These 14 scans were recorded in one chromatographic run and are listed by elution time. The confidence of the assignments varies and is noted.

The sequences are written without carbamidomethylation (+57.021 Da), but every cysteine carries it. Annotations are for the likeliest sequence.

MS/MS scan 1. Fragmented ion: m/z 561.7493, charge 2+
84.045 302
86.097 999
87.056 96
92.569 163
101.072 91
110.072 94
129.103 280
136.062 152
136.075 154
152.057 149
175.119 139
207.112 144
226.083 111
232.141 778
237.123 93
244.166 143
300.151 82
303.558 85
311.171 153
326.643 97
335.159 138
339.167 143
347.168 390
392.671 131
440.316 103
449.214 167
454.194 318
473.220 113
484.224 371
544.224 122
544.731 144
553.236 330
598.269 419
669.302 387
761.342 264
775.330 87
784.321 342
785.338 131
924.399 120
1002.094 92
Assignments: {"y1": 175.119, "y2": 232.141, "y3": 347.168, "y4": 484.224, "y5": 598.269, "y6": 669.302, "y6^2+": 335.159, "y7^2+": 392.671, "y8^2+": 449.214, "b2": 226.083, "b3": 339.167, "b4": 454.194, "y6-NH3^2+": 326.643, "a1": 84.045, "a3": 311.171, "p-NH3^2+": 553.236, "Imm-L/I": 86.097, "Imm-N": 87.056, "Imm-Q": 101.072, "Imm-H": 110.072}
Putative IDs:
  (pyro)-QNLDANHDGR 99%
Chemical formula: C44H67N17O18

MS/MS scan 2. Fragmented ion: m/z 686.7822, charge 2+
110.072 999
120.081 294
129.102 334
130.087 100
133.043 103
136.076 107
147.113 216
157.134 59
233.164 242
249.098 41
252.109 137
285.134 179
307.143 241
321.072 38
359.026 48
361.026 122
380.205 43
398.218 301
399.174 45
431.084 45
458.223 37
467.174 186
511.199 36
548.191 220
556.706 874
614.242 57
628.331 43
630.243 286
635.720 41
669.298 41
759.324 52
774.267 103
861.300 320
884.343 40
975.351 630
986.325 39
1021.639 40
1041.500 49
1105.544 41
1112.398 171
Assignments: {"y1": 147.113, "y2": 307.143, "y3": 467.174, "y4": 614.242, "y5": 774.267, "y6": 861.300, "y7": 975.351, "y8": 1112.398, "y8^2+": 556.706, "y9^2+": 630.243, "b3": 398.218, "b6": 759.324, "y1-H2O": 129.102, "y1-NH3": 130.087, "y8-NH3^2+": 548.191, "b3-H2O": 380.205, "a2": 233.164, "HN internal": 252.109, "FH internal": 285.134, "FHN internal": 399.174, "Imm-H": 110.072, "Imm-F": 120.081, "Imm-C(cam)": 133.043}
Putative IDs:
  IFHNSCFCCK 99%
Chemical formula: C58H85N17O16S3

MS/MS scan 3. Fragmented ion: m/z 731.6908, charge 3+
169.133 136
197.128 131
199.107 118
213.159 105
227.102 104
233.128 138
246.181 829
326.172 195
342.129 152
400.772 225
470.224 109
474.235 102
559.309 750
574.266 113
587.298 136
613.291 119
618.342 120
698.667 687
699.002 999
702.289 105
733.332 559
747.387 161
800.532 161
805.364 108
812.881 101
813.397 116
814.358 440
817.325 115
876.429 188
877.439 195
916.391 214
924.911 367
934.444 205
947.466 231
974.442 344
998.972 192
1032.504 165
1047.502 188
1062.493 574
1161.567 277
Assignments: {"y2": 246.181, "y5": 618.342, "y6": 747.387, "y7": 876.429, "y8": 947.466, "y8^2+": 474.235, "y9": 1062.493, "y10": 1161.567, "y14^2+": 812.881, "y16^2+": 934.444, "y17^2+": 998.972, "y18^2+": 1047.502, "y18^3+": 698.667, "b2": 197.128, "b3": 326.172, "b9": 1032.504, "b17^2+": 974.442, "a2": 169.133, "PE-CO internal": 199.107, "PE internal": 227.102, "PED internal": 342.129, "PEDK internal": 470.224, "y18^3+ iso1": 699.002, "y7 iso1": 877.439}
Putative IDs:
  VPEDKYTAQVDAEEKEDVK 99%
Chemical formula: C94H149N23O37

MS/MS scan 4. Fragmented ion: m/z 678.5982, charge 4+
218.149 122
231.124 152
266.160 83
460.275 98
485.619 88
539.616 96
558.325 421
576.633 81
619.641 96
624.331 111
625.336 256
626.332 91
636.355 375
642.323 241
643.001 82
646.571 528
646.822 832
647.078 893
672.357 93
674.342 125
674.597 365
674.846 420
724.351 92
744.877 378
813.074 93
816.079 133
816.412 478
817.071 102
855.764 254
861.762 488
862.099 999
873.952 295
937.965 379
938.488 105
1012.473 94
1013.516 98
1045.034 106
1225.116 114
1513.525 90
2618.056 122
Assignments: {"y2": 218.149, "y4": 460.275, "y9^2+": 558.325, "y12^2+": 744.877, "y13^3+": 539.616, "y15^2+": 937.965, "y17^2+": 1045.034, "y20^3+": 816.079, "y21^3+": 861.762, "y21^4+": 646.571, "b2": 266.160, "b6": 724.351, "b21^3+": 855.764, "p-NH3^4+": 674.342, "y21^4+ iso1": 646.822, "y21^4+ iso2": 647.078, "p-NH3^4+ iso1": 674.597, "p-NH3^4+ iso2": 674.846, "y21^3+ iso1": 862.099}
Putative IDs:
  KHDIETIEEKEEDLKREEEIAK 99%
Chemical formula: C115H191N31O44

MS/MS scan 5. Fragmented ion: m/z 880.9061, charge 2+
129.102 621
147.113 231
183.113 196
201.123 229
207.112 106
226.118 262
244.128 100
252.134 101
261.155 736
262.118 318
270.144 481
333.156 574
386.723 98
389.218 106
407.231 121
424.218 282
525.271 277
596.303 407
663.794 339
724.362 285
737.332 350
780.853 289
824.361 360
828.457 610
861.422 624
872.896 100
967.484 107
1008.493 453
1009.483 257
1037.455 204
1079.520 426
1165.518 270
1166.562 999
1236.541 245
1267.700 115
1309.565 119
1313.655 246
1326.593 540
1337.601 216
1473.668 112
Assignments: {"y1": 147.113, "y2": 261.155, "y3": 424.218, "y4": 525.271, "y5": 596.303, "y6": 724.362, "y7": 861.422, "y8": 1008.493, "y9": 1079.520, "y10": 1166.562, "y11": 1326.593, "y11^2+": 663.794, "y12": 1473.668, "y12^2+": 737.332, "y13^2+": 780.853, "y14^2+": 824.361, "b2": 201.123, "b9": 1037.455, "b10": 1165.518, "b11": 1236.541, "b12": 1337.601, "y1-H2O": 129.102, "y2-NH3": 244.128, "y11-NH3": 1309.565, "b2-H2O": 183.113, "b3-H2O": 270.144}
Putative IDs:
  LSSFCSAFHQATYNK 99%
Chemical formula: C78H113N21O24S

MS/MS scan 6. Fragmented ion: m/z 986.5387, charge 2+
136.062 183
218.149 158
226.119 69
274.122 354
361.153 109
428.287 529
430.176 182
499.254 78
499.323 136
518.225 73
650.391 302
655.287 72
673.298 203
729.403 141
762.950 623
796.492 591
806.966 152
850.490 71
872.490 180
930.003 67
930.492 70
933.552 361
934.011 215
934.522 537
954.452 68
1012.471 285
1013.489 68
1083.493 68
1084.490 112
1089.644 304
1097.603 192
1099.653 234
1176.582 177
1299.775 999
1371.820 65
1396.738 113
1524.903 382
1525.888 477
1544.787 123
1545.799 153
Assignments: {"y2": 218.149, "y4": 428.287, "y5": 499.323, "y8": 796.492, "y9": 933.552, "y11": 1089.644, "y13": 1299.775, "y13^2+": 650.391, "y16^2+": 762.950, "y19^2+": 930.003, "b2": 274.122, "b3": 361.153, "b7": 673.298, "b12": 1176.582, "b16": 1544.787, "b4-H2O": 430.176, "b7-H2O": 655.287, "PGA internal": 226.119, "b16 iso1": 1545.799}
Putative IDs:
  LCSSPGAPIGVHPSLAPLAK 99%
Chemical formula: C88H146N24O25S

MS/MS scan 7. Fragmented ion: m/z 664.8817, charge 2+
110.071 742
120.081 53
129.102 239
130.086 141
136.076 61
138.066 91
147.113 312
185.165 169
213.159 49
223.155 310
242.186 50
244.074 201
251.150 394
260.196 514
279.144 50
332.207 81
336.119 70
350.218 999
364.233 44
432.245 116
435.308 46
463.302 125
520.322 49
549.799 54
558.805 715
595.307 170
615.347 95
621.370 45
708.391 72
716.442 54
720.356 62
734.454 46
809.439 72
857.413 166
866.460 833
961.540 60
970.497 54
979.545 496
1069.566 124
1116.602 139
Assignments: {"y1": 147.113, "y2": 260.196, "y4": 432.245, "y5": 595.307, "y6": 708.391, "y7": 809.439, "y8": 866.460, "y9": 979.545, "y10": 1116.602, "y10^2+": 558.805, "y11^2+": 615.347, "b2": 213.159, "b3": 350.218, "b4": 463.302, "b5": 520.322, "b6": 621.370, "b7": 734.454, "b10": 1069.566, "y1-H2O": 129.102, "y1-NH3": 130.086, "y2-H2O": 242.186, "y9-H2O": 961.540, "y10-H2O^2+": 549.799, "b3-H2O": 332.207, "b7-H2O": 716.442, "a2": 185.165, "a4": 435.308, "LH-CO internal": 223.155, "LH internal": 251.150, "YGD internal": 336.119, "LHI internal": 364.233, "Imm-H": 110.071, "Imm-Y": 136.076}
Putative IDs:
  VLHIGTIYGDLK 99%
Chemical formula: C62H101N15O17

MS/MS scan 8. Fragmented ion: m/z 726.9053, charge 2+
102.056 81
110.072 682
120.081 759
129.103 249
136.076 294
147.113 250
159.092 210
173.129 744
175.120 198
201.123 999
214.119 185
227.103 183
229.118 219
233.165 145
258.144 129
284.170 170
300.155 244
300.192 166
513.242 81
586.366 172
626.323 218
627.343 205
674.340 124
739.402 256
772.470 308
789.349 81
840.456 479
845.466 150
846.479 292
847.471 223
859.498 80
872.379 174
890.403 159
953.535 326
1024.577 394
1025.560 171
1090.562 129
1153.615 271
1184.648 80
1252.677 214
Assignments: {"y1": 147.113, "y2": 284.170, "y4": 513.242, "y5": 626.323, "y6": 739.402, "y7": 840.456, "y8": 953.535, "y9": 1024.577, "y10": 1153.615, "y11": 1252.677, "b2": 201.123, "b3": 300.192, "y1-H2O": 129.103, "a2": 173.129, "VE internal": 229.118, "VEA internal": 300.155, "Imm-E": 102.056, "Imm-H": 110.072}
Putative IDs:
  SIVEALTLLNN(deam)HK 65%
  SIVEALTLLN(deam)NHK 35%
Same sequence; the site is what is uncertain.

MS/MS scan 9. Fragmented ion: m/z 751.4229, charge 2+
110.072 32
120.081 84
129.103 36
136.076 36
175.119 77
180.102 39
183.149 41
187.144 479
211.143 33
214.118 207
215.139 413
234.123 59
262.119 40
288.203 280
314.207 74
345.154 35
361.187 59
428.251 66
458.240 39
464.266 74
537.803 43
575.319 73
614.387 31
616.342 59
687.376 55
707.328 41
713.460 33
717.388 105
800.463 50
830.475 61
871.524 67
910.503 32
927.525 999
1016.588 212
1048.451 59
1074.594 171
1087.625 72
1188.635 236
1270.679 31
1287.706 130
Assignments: {"y1": 175.119, "y2": 288.203, "y5": 616.342, "y6": 717.388, "y7": 830.475, "y8": 927.525, "y8^2+": 464.266, "y9": 1074.594, "y9^2+": 537.803, "y10": 1188.635, "y11": 1287.706, "b2": 215.139, "b3": 314.207, "b4": 428.251, "b5": 575.319, "y8-NH3": 910.503, "y11-NH3": 1270.679, "a2": 187.144, "PI-CO internal": 183.149, "PI internal": 211.143, "VN internal": 214.118, "NF-CO internal": 234.123, "NF internal": 262.119, "VNF internal": 361.187, "VNFP internal": 458.240, "Imm-F": 120.081}
Putative IDs:
  TIVNFPITNVDLR 99%
Chemical formula: C68H112N18O20

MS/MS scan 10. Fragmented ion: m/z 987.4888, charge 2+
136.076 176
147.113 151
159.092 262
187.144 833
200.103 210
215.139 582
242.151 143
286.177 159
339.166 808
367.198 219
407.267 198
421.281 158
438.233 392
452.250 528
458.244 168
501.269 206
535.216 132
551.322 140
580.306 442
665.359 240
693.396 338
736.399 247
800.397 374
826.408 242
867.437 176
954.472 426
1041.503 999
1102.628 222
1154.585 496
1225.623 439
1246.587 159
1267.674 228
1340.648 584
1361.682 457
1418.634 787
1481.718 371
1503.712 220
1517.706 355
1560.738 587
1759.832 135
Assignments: {"y1": 147.113, "y3": 367.198, "y4": 438.233, "y5": 551.322, "y6": 665.359, "y7": 736.399, "y8": 867.437, "y9": 954.472, "y10": 1041.503, "y11": 1154.585, "y12": 1225.623, "y13": 1340.648, "y14": 1503.712, "y15": 1560.738, "y17": 1759.832, "b2": 215.139, "b3": 286.177, "a2": 187.144, "AQ internal": 200.103, "IAG internal": 242.151, "Imm-Y": 136.076}
Putative IDs:
  TIAQGYDALSSMANIAGYK 99%
Chemical formula: C86H136N22O29S
Apparently also in the isolation window: TGLWVGDCFIYTSSVNR [z=2] - y7 826.408, y10 1246.587, y12 1418.634, y13 1517.706

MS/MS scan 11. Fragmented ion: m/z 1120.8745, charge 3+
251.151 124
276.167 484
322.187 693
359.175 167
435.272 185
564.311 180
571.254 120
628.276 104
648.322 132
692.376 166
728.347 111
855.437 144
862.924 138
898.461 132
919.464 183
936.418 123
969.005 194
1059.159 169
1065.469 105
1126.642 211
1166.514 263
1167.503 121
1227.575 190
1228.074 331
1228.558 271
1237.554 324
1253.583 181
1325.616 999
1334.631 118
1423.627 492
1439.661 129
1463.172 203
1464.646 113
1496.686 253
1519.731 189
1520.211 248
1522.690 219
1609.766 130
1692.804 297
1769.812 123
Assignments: {"y2": 276.167, "y6": 648.322, "y8": 936.418, "y9": 1065.469, "y10": 1166.514, "y11": 1237.554, "y12": 1423.627, "y13": 1522.690, "y15": 1692.804, "y23^2+": 1334.631, "y25^2+": 1463.172, "y26^2+": 1519.731, "b3": 322.187, "b4": 435.272, "b5": 564.311, "b6": 692.376, "b7": 855.437, "b15^2+": 862.924, "b16^2+": 919.464, "b17^2+": 969.005, "y23-H2O^2+": 1325.616, "LH internal": 251.151, "WAT internal": 359.175}
Putative IDs:
  ALHLEQYTGLFEQHGLVWATECQGLSDTR with an M+1 precursor 90%
Chemical formula: C148H223N41O47S

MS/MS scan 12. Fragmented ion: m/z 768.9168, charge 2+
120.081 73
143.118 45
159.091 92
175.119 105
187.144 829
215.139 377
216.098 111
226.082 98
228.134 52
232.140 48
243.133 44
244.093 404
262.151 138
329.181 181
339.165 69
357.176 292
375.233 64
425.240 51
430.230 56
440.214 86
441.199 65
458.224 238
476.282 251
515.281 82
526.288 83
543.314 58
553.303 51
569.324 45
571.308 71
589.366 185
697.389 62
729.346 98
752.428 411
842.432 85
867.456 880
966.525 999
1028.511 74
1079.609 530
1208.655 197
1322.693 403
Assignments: {"y1": 175.119, "y2": 262.151, "y3": 375.233, "y4": 476.282, "y5": 589.366, "y6": 752.428, "y7": 867.456, "y8": 966.525, "y9": 1079.609, "y10": 1208.655, "y11": 1322.693, "b2": 215.139, "b3": 329.181, "b4": 458.224, "b5": 571.308, "b4-H2O": 440.214, "b4-NH3": 441.199, "b5-H2O": 553.303, "a2": 187.144, "a4": 430.230, "a5": 543.314, "NE-CO internal": 216.098, "NE-H2O internal": 226.082, "LN internal": 228.134, "EL internal": 243.133, "NE internal": 244.093, "LNE-H2O internal": 339.165, "LNE internal": 357.176}
Putative IDs:
  TLNELVDYITISR 99%
Chemical formula: C68H113N17O23

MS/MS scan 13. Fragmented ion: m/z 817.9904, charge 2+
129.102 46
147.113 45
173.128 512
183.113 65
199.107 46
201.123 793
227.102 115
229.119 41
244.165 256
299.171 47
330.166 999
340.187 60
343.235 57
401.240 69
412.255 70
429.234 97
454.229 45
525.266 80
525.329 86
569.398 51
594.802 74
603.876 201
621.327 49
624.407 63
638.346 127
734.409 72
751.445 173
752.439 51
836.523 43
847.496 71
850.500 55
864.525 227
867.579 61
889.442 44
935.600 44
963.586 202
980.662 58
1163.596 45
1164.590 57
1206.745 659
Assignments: {"y1": 147.113, "y2": 244.165, "y3": 343.235, "y5": 569.398, "y11": 1206.745, "y11^2+": 603.876, "b2": 201.123, "b3": 330.166, "b4": 429.234, "y1-H2O": 129.102, "b2-H2O": 183.113, "a2": 173.128, "a4": 401.240, "PE-CO internal": 199.107, "PE internal": 227.102, "EV internal": 229.119, "INA internal": 299.171, "PEI internal": 340.187, "INAL internal": 412.255, "PEIN internal": 454.229, "PEINA internal": 525.266, "PEINAL internal": 638.346}
Putative IDs:
  SLEVPEINALLLVPK 99%
Chemical formula: C76H131N17O22

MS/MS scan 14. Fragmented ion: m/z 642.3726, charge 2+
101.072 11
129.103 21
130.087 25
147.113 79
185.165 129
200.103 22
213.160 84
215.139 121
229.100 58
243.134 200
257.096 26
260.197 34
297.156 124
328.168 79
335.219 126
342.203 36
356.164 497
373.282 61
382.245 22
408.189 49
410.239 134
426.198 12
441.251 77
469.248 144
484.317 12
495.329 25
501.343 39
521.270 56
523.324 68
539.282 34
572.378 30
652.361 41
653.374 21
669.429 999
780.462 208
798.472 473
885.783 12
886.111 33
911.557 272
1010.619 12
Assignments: {"y1": 147.113, "y2": 260.197, "y3": 373.282, "y4": 501.343, "y5": 572.378, "y6": 669.429, "y6^2+": 335.219, "y7": 798.472, "y8": 911.557, "y9": 1010.619, "y1-H2O": 129.103, "y1-NH3": 130.087, "y4-NH3": 484.317, "y7-H2O": 780.462, "IV-CO internal": 185.165, "AQ internal": 200.103, "IV internal": 213.160, "IE-CO internal": 215.139, "IE internal": 243.134, "PAQ internal": 297.156, "VIE internal": 342.203, "PAQL internal": 410.239, "EPAQ internal": 426.198, "PAQLL internal": 523.324, "Imm-Q": 101.072}
Putative IDs:
  CIVIEPAQLLK 99%
Chemical formula: C58H102N14O16S

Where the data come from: This sample is of Homo sapiens origin. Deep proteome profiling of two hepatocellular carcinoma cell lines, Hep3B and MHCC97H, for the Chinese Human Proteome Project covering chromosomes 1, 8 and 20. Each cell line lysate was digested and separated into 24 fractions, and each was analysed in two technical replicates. The sample: run type: fraction series; strain: Hep3B; material: cells; health: hepatocellular carcinoma; method: Q Exactive, data-dependent LC-MS/MS; fraction: fraction 14. Fragmentation mode: HCD.